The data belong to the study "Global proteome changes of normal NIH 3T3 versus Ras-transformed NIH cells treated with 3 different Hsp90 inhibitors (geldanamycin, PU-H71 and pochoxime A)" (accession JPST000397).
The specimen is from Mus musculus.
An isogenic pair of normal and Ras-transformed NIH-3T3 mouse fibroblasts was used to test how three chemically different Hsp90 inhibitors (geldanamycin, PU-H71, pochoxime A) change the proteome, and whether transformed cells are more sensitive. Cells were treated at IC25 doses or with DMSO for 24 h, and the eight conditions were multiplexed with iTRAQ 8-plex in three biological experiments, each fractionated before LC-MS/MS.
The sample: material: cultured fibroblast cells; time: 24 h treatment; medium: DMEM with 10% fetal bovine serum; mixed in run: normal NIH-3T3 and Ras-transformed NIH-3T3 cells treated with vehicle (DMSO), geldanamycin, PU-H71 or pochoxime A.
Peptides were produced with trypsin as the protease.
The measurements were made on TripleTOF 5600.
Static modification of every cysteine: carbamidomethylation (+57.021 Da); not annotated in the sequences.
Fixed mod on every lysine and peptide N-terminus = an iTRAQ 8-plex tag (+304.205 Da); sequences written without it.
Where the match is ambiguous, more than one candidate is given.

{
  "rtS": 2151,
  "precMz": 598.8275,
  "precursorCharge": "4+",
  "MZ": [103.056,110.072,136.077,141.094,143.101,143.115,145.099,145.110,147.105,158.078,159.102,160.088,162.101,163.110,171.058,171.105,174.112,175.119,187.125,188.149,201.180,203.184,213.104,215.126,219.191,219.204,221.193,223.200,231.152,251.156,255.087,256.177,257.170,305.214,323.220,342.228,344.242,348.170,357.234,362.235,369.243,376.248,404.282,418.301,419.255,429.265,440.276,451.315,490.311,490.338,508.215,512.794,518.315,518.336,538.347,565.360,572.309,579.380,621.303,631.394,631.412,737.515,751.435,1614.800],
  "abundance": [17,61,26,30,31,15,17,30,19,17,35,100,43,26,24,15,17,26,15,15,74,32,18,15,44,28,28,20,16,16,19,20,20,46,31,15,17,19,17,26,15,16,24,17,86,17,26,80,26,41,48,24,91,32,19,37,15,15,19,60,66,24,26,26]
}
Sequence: GGVLFPGTDHIDQWNK 99%
PTMs: only the fixed ones
Elemental formula: C95[13C]14H166N28[15N]2O30
Calculated monoisotopic mass: 2391.2797 Da
Explained intensity: 32%
Cleavages seen: 8 of 15
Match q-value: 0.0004
Taxon: Mus musculus
Neutral mass: 2391.281 Da
Stretches of unproven order: P6-Q13
Interpreted peaks:
mz,ion
110.072,Imm-H
305.214,tag ion
362.235,b1
419.255,b2
451.315,y1
490.338,a3
508.215,internal PGTDH
518.315,b3
565.360,y2
631.412,b4
751.435,y3
1614.800,y11